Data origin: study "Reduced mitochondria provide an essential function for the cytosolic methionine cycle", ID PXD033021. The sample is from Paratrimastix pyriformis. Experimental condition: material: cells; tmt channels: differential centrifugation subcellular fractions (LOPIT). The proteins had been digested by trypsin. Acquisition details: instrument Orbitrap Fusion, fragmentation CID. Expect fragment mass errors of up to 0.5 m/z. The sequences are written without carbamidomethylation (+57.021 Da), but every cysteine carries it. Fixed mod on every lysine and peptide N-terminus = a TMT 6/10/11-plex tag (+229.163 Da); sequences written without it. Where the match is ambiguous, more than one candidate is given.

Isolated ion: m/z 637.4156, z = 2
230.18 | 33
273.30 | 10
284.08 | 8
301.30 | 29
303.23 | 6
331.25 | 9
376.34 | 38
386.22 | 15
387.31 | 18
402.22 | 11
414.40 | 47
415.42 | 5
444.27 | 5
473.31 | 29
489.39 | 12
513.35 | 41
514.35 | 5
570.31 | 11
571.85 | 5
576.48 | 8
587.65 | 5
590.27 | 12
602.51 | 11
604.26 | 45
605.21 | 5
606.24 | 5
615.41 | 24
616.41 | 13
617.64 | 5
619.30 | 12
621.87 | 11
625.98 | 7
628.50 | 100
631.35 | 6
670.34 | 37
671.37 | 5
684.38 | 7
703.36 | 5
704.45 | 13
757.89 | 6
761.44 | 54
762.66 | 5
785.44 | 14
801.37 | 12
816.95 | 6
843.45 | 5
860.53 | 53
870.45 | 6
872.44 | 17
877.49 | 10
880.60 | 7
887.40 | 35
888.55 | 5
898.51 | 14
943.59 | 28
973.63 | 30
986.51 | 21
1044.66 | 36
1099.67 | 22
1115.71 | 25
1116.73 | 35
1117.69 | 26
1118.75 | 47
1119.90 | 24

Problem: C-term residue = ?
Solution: K (lysine).

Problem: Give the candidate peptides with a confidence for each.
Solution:
1) AIVGNTIK (firm)

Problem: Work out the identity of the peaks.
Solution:
273.30	a1
301.30	b1
376.34	y1
386.22	a2
414.40	b2
415.42	b2+i
489.39	y2
513.35	b3
514.35	b3+i
570.31	b4
590.27	y3
628.50	prec-H2O²⁺
684.38	b5
704.45	y4
761.44	y5
785.44	b6
843.45	y6-NH3
860.53	y6
880.60	b7-H2O
898.51	b7
973.63	y7

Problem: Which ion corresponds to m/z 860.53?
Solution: m/z 860.53 is due to y6, that is, the last 6 residues (VGNTIK), charge 1+.